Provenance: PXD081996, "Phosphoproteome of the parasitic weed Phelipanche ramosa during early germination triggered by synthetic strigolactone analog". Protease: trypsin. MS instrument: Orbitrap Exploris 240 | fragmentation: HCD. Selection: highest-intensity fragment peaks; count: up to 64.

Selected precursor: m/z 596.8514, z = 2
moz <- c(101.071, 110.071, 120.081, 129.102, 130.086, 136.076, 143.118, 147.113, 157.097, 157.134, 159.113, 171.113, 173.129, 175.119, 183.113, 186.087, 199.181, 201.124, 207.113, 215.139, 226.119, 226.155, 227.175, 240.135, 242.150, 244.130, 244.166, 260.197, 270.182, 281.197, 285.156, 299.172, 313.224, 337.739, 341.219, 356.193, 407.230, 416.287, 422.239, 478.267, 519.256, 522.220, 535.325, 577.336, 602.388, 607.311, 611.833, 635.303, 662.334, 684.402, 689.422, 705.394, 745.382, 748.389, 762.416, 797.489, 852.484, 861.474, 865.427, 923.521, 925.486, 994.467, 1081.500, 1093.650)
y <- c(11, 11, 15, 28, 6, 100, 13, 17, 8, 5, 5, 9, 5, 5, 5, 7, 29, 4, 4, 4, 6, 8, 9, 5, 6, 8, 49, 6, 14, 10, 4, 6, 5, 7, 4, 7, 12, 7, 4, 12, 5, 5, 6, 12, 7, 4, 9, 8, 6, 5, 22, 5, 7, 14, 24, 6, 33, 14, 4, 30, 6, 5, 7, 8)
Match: VGLAYSSVGVLK (prob. 99%)
Modified residues: none
Monoisotopic mass: 1191.6863 Da
Precursor error: +1.6 ppm
Cleavages seen: 8 of 11
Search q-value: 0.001
Order not shown by the fragments: V1-G2, S7-V8, G9-V10
Fragment ions: a2 (129.102), y1-NH3 (130.086), imm. Y (136.076), y1 (147.113), b2 (157.097), internal-SVG-H2O (226.119), internal-GLA (242.150), internal-SVG (244.130), y2 (260.197), b3 (270.182), a4 (313.224), b4 (341.219), y4 (416.287), y6 (602.388), y7 (689.422), y8 (852.484), y9 (923.521)
Likely co-fragmented peptide: LIDKYDLYGQVAYPK (3+, m/z 595.99): b2 (227.175), y2 (244.166), y3 (407.230), y4 (478.267), y5 (577.336), y6 (705.394), b6 (748.389), y7 (762.416), b7 (861.474)